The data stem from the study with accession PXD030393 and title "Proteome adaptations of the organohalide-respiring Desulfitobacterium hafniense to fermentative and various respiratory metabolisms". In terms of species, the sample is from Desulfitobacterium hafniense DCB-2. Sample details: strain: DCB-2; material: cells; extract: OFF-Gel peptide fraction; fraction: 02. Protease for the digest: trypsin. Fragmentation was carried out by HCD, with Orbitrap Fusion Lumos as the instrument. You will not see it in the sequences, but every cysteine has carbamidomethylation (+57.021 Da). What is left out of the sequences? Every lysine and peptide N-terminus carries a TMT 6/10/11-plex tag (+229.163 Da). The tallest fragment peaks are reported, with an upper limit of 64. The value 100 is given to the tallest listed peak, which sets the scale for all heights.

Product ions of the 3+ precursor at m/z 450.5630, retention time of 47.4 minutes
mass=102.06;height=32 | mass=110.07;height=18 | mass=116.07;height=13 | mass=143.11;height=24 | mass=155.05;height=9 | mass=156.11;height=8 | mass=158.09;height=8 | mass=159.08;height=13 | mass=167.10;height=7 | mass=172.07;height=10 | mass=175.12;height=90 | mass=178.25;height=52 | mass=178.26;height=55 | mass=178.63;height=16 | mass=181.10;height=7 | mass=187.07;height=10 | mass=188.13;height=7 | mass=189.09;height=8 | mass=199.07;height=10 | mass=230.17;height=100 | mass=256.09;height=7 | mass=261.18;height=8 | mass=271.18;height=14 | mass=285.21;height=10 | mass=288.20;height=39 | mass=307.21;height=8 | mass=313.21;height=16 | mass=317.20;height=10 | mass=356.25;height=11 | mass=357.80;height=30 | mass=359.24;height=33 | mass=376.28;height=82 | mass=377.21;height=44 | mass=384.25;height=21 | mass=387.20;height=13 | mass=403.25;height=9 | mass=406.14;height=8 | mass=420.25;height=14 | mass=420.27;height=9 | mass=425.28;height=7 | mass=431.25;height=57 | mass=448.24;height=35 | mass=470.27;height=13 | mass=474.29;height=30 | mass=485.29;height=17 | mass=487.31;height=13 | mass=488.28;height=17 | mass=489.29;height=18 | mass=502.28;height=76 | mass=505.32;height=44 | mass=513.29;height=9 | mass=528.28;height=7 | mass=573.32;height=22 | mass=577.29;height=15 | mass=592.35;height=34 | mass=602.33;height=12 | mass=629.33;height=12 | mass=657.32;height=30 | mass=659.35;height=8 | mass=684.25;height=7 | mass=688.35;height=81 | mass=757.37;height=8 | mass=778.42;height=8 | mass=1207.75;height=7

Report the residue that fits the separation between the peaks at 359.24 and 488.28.
The gap equals 129.04 and corresponds to glutamate (E), which has a residue mass of 129.04.

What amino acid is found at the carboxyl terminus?
Arginine, written R.

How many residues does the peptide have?
Residue count: 10.

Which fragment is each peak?
175.12 y1 +R; 288.20 y2 +L; 359.24 y3 +A; 488.28 y4 +E; 602.33 y5 +N; 659.35 y6 +G; 387.20 y7^2 +N; 377.21 b1 +M[Oxidation]; 448.24 b2 +A; 577.29 b3 +E; 158.09 y1-NH3; 271.18 y2-NH3; 470.27 y4-H2O; 384.25 b2-CH4SO; 513.29 b3-CH4SO; 420.25 a2; 102.06 immonium E; 230.17 intact tag

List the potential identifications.
1. M[Oxidation]AENGNEALR - 99%